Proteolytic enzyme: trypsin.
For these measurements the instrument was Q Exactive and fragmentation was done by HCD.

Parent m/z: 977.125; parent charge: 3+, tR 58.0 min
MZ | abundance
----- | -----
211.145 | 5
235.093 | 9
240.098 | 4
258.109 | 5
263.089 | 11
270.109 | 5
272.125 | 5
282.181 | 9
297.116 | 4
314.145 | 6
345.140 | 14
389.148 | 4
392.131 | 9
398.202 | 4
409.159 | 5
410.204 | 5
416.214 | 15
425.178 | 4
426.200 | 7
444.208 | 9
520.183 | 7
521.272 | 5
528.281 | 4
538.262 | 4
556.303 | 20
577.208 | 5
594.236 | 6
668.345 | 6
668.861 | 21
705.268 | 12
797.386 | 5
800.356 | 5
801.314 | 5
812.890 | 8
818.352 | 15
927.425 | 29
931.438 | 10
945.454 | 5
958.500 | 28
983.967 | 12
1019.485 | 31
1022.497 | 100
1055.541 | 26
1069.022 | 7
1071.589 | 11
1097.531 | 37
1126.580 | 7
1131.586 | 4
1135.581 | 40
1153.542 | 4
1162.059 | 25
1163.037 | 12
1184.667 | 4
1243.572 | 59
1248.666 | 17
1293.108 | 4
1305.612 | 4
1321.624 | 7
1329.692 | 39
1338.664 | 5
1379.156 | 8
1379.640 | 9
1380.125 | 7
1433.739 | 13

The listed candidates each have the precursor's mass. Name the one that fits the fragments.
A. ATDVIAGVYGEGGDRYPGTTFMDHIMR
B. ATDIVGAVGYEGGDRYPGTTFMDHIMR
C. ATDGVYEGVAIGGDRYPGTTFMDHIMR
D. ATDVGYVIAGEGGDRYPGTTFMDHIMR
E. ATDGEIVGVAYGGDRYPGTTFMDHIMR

C.

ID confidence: confident
Explained peaks: 556.303 y(4) | 927.425 y(16)^2 | 983.967 y(17)^2 | 1019.485 y(18)^2 | 1069.022 y(19)^2 | 1097.531 y(20)^2 | 1162.059 y(21)^2 | 1243.572 y(22)^2 | 1293.108 y(23)^2 | 1321.624 y(24)^2 | 1379.156 y(25)^2 | 345.140 b(4) | 444.208 b(5) | 1305.612 b(14) | 812.890 b(16)^2 | 931.438 y(7)-H2O | 1153.542 y(21)-NH3^2 | 270.109 b(3)-H2O | 426.200 b(5)-H2O | 416.214 a(5) | 272.125 internal-DGV
Looks chimeric with: MMEQGQILPQEFNM(ox)LK, charge 2, m/z 976.97; its peaks: 263.089 b(2) | 392.131 b(3) | 521.272 y(4) | 577.208 b(5) | 668.345 y(5) | 705.268 b(6) | 797.386 y(6) | 818.352 b(7) | 1022.497 y(8) | 1135.581 y(9) | 1248.666 y(10) | 1433.739 y(12)